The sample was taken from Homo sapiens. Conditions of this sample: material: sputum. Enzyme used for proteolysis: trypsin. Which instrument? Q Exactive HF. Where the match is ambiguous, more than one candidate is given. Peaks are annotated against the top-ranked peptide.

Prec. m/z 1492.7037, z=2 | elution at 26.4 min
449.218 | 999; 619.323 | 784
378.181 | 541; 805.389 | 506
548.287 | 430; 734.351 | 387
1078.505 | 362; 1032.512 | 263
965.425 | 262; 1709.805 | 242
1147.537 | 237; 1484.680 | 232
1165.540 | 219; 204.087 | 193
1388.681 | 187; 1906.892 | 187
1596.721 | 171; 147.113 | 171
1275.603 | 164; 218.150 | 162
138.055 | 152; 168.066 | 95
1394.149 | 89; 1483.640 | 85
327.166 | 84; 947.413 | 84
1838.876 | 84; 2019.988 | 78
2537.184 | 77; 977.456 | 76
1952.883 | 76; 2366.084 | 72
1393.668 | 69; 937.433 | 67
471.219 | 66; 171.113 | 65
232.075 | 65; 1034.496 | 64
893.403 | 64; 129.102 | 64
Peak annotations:
| m/z | ion |
|---|---|
| 147.11 | y1 |
| 218.15 | y2 |
| 378.18 | y3 |
| 449.22 | y4 |
| 548.29 | y5 |
| 619.32 | y6 |
| 734.35 | y7 |
| 805.39 | y8 |
| 1032.51 | y10 |
| 1147.54 | y11 |
| 1275.60 | y12 |
| 1388.68 | y13 |
| 1906.89 | y18 |
| 2019.99 | y19 |
| 327.17 | b4 |
| 965.43 | b9 |
| 1078.51 | b10 |
| 1165.54 | b11 |
| 1483.64 | b14 |
| 1596.72 | b15 |
| 1709.81 | b16 |
| 1952.88 | b18 |
| 2366.08 | b22 |
| 129.10 | y1-H2O |
| 947.41 | b9-H2O |
| 171.11 | a2 |
| 937.43 | a9 |
| 232.08 | int. AC[+57.0215] |
| 471.22 | int. LQDN |
Matches: {"TPGAVNAC[+57.0215]H[+57.0215]LSC[+57.0215]SALLQDNIADAVAC[+57.0215]AK": "favoured"}
Measured neutral mass: 2983.393 Da